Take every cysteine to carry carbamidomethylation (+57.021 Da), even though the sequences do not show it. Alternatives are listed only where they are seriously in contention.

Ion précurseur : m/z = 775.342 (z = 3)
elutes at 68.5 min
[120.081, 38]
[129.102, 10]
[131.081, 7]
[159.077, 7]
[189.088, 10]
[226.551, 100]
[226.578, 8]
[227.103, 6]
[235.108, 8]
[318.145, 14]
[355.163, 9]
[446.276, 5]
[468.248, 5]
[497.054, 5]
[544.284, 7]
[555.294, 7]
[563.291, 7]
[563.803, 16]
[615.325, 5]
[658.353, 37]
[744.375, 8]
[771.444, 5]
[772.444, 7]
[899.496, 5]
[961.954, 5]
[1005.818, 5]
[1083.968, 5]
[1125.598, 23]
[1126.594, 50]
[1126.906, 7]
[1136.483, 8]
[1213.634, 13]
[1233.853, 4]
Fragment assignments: y5 = 544.28, y6 +A = 615.33, y7 +E = 744.38, y10 +NYD = 1136.48, b2 +AS = 159.08, a2 = 131.08, Imm-F = 120.08
Top hit: ASEDFFESFKNYDEAGSPQR
ID confidence: probable
Chemical formula: C102H142N26O37 | Theoretical neutral mass: 2323.0029 Da | Matched intensity: 18% | Backbone bonds with an ion: 5 of 19 | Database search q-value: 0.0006 | Measured neutral mass: 2323.004 Da
Probably co-isolated: STFSPEQIPDLTGR (2+, m/z 774.39): b2 = 189.09, y4 = 446.28, y6 = 658.35, y7 = 771.44, y8 = 899.50, y10 = 1125.60

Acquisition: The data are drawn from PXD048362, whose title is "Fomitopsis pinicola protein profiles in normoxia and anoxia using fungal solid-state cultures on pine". Taxonomy: Fomitopsis pinicola. Proteins were digested with trypsin. Data were collected on Orbitrap Exploris 480.